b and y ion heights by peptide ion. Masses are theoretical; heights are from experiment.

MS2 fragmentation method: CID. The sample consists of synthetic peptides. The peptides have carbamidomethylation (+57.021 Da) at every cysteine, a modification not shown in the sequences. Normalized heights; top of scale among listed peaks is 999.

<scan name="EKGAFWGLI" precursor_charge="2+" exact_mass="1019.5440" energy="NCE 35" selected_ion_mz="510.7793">
<ms2>
  <peak mz="245.186" I="130" ann="y2"/>
  <peak mz="258.145" I="70" ann="b2"/>
  <peak mz="302.207" I="480" ann="y3"/>
  <peak mz="386.203" I="110" ann="b4"/>
  <peak mz="388.690" I="90" ann="b7(2+)"/>
  <peak mz="445.232" I="599" ann="b8(2+)"/>
  <peak mz="446.258" I="60" ann="y8(2+)"/>
  <peak mz="488.287" I="999" ann="y4"/>
  <peak mz="533.272" I="100" ann="b5"/>
  <peak mz="635.355" I="210" ann="y5"/>
  <peak mz="706.392" I="20" ann="y6"/>
  <peak mz="719.351" I="170" ann="b6"/>
  <peak mz="763.414" I="200" ann="y7"/>
  <peak mz="776.373" I="140" ann="b7"/>
  <peak mz="889.457" I="509" ann="b8"/>
  <peak mz="891.509" I="30" ann="y8"/>
</ms2>
</scan>

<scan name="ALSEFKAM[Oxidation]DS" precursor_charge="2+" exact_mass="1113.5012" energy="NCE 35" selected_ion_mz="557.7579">
<ms2>
  <peak mz="185.128" I="217" ann="b2"/>
  <peak mz="221.077" I="152" ann="y2"/>
  <peak mz="272.160" I="87" ann="b3"/>
  <peak mz="368.112" I="43" ann="y3"/>
  <peak mz="401.203" I="109" ann="b4"/>
  <peak mz="439.149" I="87" ann="y4"/>
  <peak mz="447.723" I="43" ann="b8(2+)"/>
  <peak mz="465.697" I="565" ann="y8(2+)"/>
  <peak mz="505.237" I="543" ann="b9(2+)"/>
  <peak mz="522.239" I="65" ann="y9(2+)"/>
  <peak mz="567.244" I="195" ann="y5"/>
  <peak mz="676.366" I="65" ann="b6"/>
  <peak mz="714.313" I="434" ann="y6"/>
  <peak mz="747.404" I="65" ann="b7"/>
  <peak mz="843.355" I="152" ann="y7"/>
  <peak mz="894.439" I="348" ann="b8"/>
  <peak mz="930.387" I="999" ann="y8"/>
</ms2>
</scan>

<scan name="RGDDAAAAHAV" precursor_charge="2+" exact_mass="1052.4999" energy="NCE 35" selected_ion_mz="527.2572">
<ms2>
  <peak mz="326.182" I="50" ann="y3"/>
  <peak mz="329.157" I="20" ann="b3"/>
  <peak mz="397.219" I="20" ann="y4"/>
  <peak mz="433.199" I="689" ann="b9(2+)"/>
  <peak mz="444.184" I="80" ann="b4"/>
  <peak mz="449.207" I="20" ann="y10(2+)"/>
  <peak mz="468.718" I="999" ann="b10(2+)"/>
  <peak mz="586.258" I="20" ann="b6"/>
  <peak mz="610.331" I="60" ann="y7"/>
  <peak mz="657.295" I="50" ann="b7"/>
  <peak mz="725.358" I="20" ann="y8"/>
  <peak mz="728.332" I="310" ann="b8"/>
  <peak mz="865.391" I="30" ann="b9"/>
</ms2>
</scan>

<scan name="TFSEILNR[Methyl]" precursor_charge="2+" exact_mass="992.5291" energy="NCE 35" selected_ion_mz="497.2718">
<ms2>
  <peak mz="189.135" I="10" ann="y1"/>
  <peak mz="249.123" I="320" ann="b2"/>
  <peak mz="303.178" I="130" ann="y2"/>
  <peak mz="336.155" I="40" ann="b3"/>
  <peak mz="373.214" I="30" ann="y6(2+)"/>
  <peak mz="416.262" I="270" ann="y3"/>
  <peak mz="446.748" I="70" ann="y7(2+)"/>
  <peak mz="465.198" I="70" ann="b4"/>
  <peak mz="529.346" I="140" ann="y4"/>
  <peak mz="578.282" I="110" ann="b5"/>
  <peak mz="658.388" I="100" ann="y5"/>
  <peak mz="691.366" I="60" ann="b6"/>
  <peak mz="745.420" I="999" ann="y6"/>
  <peak mz="805.409" I="10" ann="b7"/>
</ms2>
</scan>

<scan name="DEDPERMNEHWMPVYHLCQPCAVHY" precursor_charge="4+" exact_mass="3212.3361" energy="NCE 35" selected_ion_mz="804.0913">
<ms2>
  <peak mz="319.140" I="224" ann="y2"/>
  <peak mz="360.104" I="61" ann="b3"/>
  <peak mz="418.208" I="41" ann="y3"/>
  <peak mz="428.859" I="41" ann="y10(3+)"/>
  <peak mz="489.246" I="41" ann="y4"/>
  <peak mz="548.587" I="20" ann="y13(3+)"/>
  <peak mz="556.557" I="41" ann="b13(3+)"/>
  <peak mz="558.717" I="41" ann="b9(2+)"/>
  <peak mz="574.255" I="61" ann="y9(2+)"/>
  <peak mz="586.199" I="41" ann="b5"/>
  <peak mz="589.580" I="20" ann="b14(3+)"/>
  <peak mz="592.267" I="41" ann="y14(3+)"/>
  <peak mz="627.246" I="489" ann="b10(2+)"/>
  <peak mz="642.784" I="143" ann="y10(2+)"/>
  <peak mz="643.935" I="82" ann="b15(3+)"/>
  <peak mz="649.276" I="82" ann="y5"/>
  <peak mz="654.293" I="61" ann="y15(3+)"/>
  <peak mz="689.621" I="428" ann="b16(3+)"/>
  <peak mz="699.980" I="224" ann="y16(3+)"/>
  <peak mz="720.286" I="673" ann="b11(2+)"/>
  <peak mz="724.316" I="102" ann="y11(2+)"/>
  <peak mz="727.316" I="265" ann="b17(3+)"/>
  <peak mz="742.300" I="82" ann="b6"/>
  <peak mz="746.329" I="632" ann="y6"/>
  <peak mz="773.850" I="122" ann="y12(2+)"/>
  <peak mz="780.659" I="122" ann="b18(3+)"/>
  <peak mz="781.008" I="163" ann="y18(3+)"/>
  <peak mz="785.806" I="877" ann="b12(2+)"/>
  <peak mz="822.377" I="632" ann="y13(2+)"/>
  <peak mz="823.345" I="612" ann="b19(3+)"/>
  <peak mz="824.688" I="224" ann="y19(3+)"/>
  <peak mz="834.333" I="61" ann="b13(2+)"/>
  <peak mz="855.696" I="41" ann="b20(3+)"/>
  <peak mz="873.341" I="61" ann="b7"/>
  <peak mz="874.388" I="82" ann="y7"/>
  <peak mz="876.722" I="102" ann="y20(3+)"/>
  <peak mz="883.867" I="122" ann="b14(2+)"/>
  <peak mz="887.897" I="530" ann="y14(2+)"/>
  <peak mz="909.040" I="408" ann="b21(3+)"/>
  <peak mz="919.736" I="61" ann="y21(3+)"/>
  <peak mz="932.719" I="510" ann="b22(3+)"/>
  <peak mz="952.087" I="326" ann="y22(3+)"/>
  <peak mz="965.398" I="999" ann="b15(2+)"/>
  <peak mz="980.936" I="489" ann="y15(2+)"/>
  <peak mz="987.384" I="61" ann="b8"/>
  <peak mz="990.429" I="184" ann="y23(3+)"/>
  <peak mz="1011.428" I="82" ann="b24(3+)"/>
  <peak mz="1033.928" I="204" ann="b16(2+)"/>
  <peak mz="1034.418" I="591" ann="y8"/>
  <peak mz="1049.466" I="61" ann="y16(2+)"/>
  <peak mz="1090.470" I="102" ann="b17(2+)"/>
  <peak mz="1113.987" I="41" ann="y17(2+)"/>
  <peak mz="1116.426" I="245" ann="b9"/>
  <peak mz="1147.502" I="163" ann="y9"/>
  <peak mz="1170.485" I="61" ann="b18(2+)"/>
  <peak mz="1234.514" I="306" ann="b19(2+)"/>
  <peak mz="1236.529" I="41" ann="y19(2+)"/>
  <peak mz="1253.485" I="82" ann="b10"/>
  <peak mz="1284.561" I="61" ann="y10"/>
  <peak mz="1398.575" I="61" ann="b22(2+)"/>
  <peak mz="1570.605" I="41" ann="b12"/>
</ms2>
</scan>

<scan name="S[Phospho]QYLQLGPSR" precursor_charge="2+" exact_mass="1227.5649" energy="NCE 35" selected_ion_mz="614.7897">
<ms2>
  <peak mz="175.119" I="30" ann="y1"/>
  <peak mz="296.064" I="70" ann="b2"/>
  <peak mz="359.204" I="380" ann="y3"/>
  <peak mz="385.730" I="20" ann="y7(2+)"/>
  <peak mz="416.225" I="999" ann="y4"/>
  <peak mz="459.128" I="420" ann="b3"/>
  <peak mz="467.261" I="60" ann="y8(2+)"/>
  <peak mz="529.309" I="739" ann="y5"/>
  <peak mz="531.291" I="10" ann="y9(2+)"/>
  <peak mz="572.212" I="480" ann="b4"/>
  <peak mz="657.368" I="709" ann="y6"/>
  <peak mz="700.270" I="200" ann="b5"/>
  <peak mz="770.452" I="440" ann="y7"/>
  <peak mz="813.354" I="270" ann="b6"/>
  <peak mz="870.376" I="90" ann="b7"/>
  <peak mz="933.515" I="200" ann="y8"/>
  <peak mz="1054.460" I="20" ann="b9"/>
</ms2>
</scan>

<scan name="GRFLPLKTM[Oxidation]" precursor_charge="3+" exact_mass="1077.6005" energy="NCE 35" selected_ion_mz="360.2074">
<ms2>
  <peak mz="214.130" I="99" ann="b2"/>
  <peak mz="237.645" I="77" ann="b4(2+)"/>
  <peak mz="286.171" I="428" ann="b5(2+)"/>
  <peak mz="303.170" I="999" ann="y5(2+)"/>
  <peak mz="342.713" I="187" ann="b6(2+)"/>
  <peak mz="395.196" I="176" ann="y3"/>
  <peak mz="474.282" I="670" ann="b4"/>
  <peak mz="508.280" I="252" ann="y4"/>
  <peak mz="605.333" I="582" ann="y5"/>
</ms2>
</scan>

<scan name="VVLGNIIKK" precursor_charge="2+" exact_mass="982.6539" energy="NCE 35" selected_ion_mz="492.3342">
<ms2>
  <peak mz="147.113" I="30" ann="y1"/>
  <peak mz="199.144" I="270" ann="b2"/>
  <peak mz="275.208" I="50" ann="y2"/>
  <peak mz="312.228" I="30" ann="b3"/>
  <peak mz="369.250" I="10" ann="b4"/>
  <peak mz="388.292" I="30" ann="y3"/>
  <peak mz="393.266" I="749" ann="y7(2+)"/>
  <peak mz="442.800" I="310" ann="y8(2+)"/>
  <peak mz="483.293" I="160" ann="b5"/>
  <peak mz="501.376" I="10" ann="y4"/>
  <peak mz="596.377" I="40" ann="b6"/>
  <peak mz="615.419" I="40" ann="y5"/>
  <peak mz="672.440" I="390" ann="y6"/>
  <peak mz="709.461" I="40" ann="b7"/>
  <peak mz="785.524" I="999" ann="y7"/>
  <peak mz="837.556" I="30" ann="b8"/>
  <peak mz="884.593" I="30" ann="y8"/>
</ms2>
</scan>

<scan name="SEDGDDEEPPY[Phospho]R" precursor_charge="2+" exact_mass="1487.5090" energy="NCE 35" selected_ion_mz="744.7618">
<ms2>
  <peak mz="332.109" I="10" ann="b3"/>
  <peak mz="418.149" I="20" ann="y2"/>
  <peak mz="504.157" I="20" ann="b5"/>
  <peak mz="515.201" I="180" ann="y3"/>
  <peak mz="579.211" I="20" ann="y9(2+)"/>
  <peak mz="612.254" I="999" ann="y4"/>
  <peak mz="619.184" I="50" ann="b6"/>
  <peak mz="636.724" I="80" ann="y10(2+)"/>
  <peak mz="701.246" I="30" ann="y11(2+)"/>
  <peak mz="870.339" I="30" ann="y6"/>
  <peak mz="877.269" I="430" ann="b8"/>
  <peak mz="974.322" I="20" ann="b9"/>
  <peak mz="985.366" I="40" ann="y7"/>
  <peak mz="1100.393" I="10" ann="y8"/>
  <peak mz="1157.415" I="30" ann="y9"/>
  <peak mz="1272.442" I="20" ann="y10"/>
  <peak mz="1314.405" I="40" ann="b11"/>
</ms2>
</scan>

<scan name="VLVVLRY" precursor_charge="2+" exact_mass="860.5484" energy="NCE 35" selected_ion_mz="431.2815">
<ms2>
  <peak mz="182.081" I="130" ann="y1"/>
  <peak mz="213.160" I="470" ann="b2"/>
  <peak mz="312.228" I="180" ann="b3"/>
  <peak mz="325.205" I="70" ann="y5(2+)"/>
  <peak mz="338.182" I="50" ann="y2"/>
  <peak mz="340.745" I="100" ann="b6(2+)"/>
  <peak mz="381.747" I="10" ann="y6(2+)"/>
  <peak mz="411.297" I="100" ann="b4"/>
  <peak mz="451.266" I="180" ann="y3"/>
  <peak mz="524.381" I="30" ann="b5"/>
  <peak mz="550.335" I="380" ann="y4"/>
  <peak mz="649.403" I="999" ann="y5"/>
  <peak mz="680.482" I="180" ann="b6"/>
  <peak mz="762.487" I="20" ann="y6"/>
</ms2>
</scan>

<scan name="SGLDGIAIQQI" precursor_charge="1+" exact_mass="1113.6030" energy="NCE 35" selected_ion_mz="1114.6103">
<ms2>
  <peak mz="373.172" I="50" ann="b4"/>
  <peak mz="388.219" I="100" ann="y3"/>
  <peak mz="430.193" I="20" ann="b5"/>
  <peak mz="501.303" I="120" ann="y4"/>
  <peak mz="543.277" I="160" ann="b6"/>
  <peak mz="572.340" I="250" ann="y5"/>
  <peak mz="614.314" I="490" ann="b7"/>
  <peak mz="685.424" I="50" ann="y6"/>
  <peak mz="727.398" I="929" ann="b8"/>
  <peak mz="742.446" I="250" ann="y7"/>
  <peak mz="855.457" I="639" ann="b9"/>
  <peak mz="857.473" I="70" ann="y8"/>
  <peak mz="970.557" I="60" ann="y9"/>
  <peak mz="983.516" I="999" ann="b10"/>
</ms2>
</scan>

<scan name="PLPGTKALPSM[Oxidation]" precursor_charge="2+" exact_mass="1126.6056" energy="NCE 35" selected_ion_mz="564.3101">
<ms2>
  <peak mz="166.053" I="10" ann="y1"/>
  <peak mz="211.144" I="100" ann="b2"/>
  <peak mz="253.085" I="10" ann="y2"/>
  <peak mz="350.138" I="120" ann="y3"/>
  <peak mz="459.242" I="999" ann="y9(2+)"/>
  <peak mz="463.222" I="20" ann="y4"/>
  <peak mz="481.787" I="40" ann="b10(2+)"/>
  <peak mz="515.784" I="30" ann="y10(2+)"/>
  <peak mz="534.259" I="10" ann="y5"/>
  <peak mz="763.402" I="20" ann="y7"/>
  <peak mz="778.482" I="100" ann="b8"/>
  <peak mz="820.423" I="10" ann="y8"/>
  <peak mz="917.476" I="410" ann="y9"/>
  <peak mz="962.567" I="20" ann="b10"/>
</ms2>
</scan>

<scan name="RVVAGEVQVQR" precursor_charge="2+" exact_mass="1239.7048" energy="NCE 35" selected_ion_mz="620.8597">
<ms2>
  <peak mz="175.119" I="30" ann="y1"/>
  <peak mz="256.177" I="10" ann="b2"/>
  <peak mz="303.178" I="30" ann="y2"/>
  <peak mz="355.245" I="60" ann="b3"/>
  <peak mz="356.211" I="50" ann="b7(2+)"/>
  <peak mz="402.246" I="50" ann="y3"/>
  <peak mz="420.240" I="30" ann="b8(2+)"/>
  <peak mz="426.282" I="40" ann="b4"/>
  <peak mz="469.775" I="30" ann="b9(2+)"/>
  <peak mz="483.304" I="60" ann="b5"/>
  <peak mz="530.305" I="50" ann="y4"/>
  <peak mz="533.804" I="50" ann="b10(2+)"/>
  <peak mz="542.809" I="120" ann="y10(2+)"/>
  <peak mz="612.346" I="999" ann="b6"/>
  <peak mz="629.373" I="380" ann="y5"/>
  <peak mz="711.415" I="200" ann="b7"/>
  <peak mz="758.416" I="40" ann="y6"/>
  <peak mz="815.437" I="150" ann="y7"/>
  <peak mz="839.473" I="400" ann="b8"/>
  <peak mz="886.474" I="200" ann="y8"/>
  <peak mz="938.542" I="290" ann="b9"/>
  <peak mz="985.543" I="300" ann="y9"/>
  <peak mz="1066.600" I="320" ann="b10"/>
  <peak mz="1084.611" I="420" ann="y10"/>
</ms2>
</scan>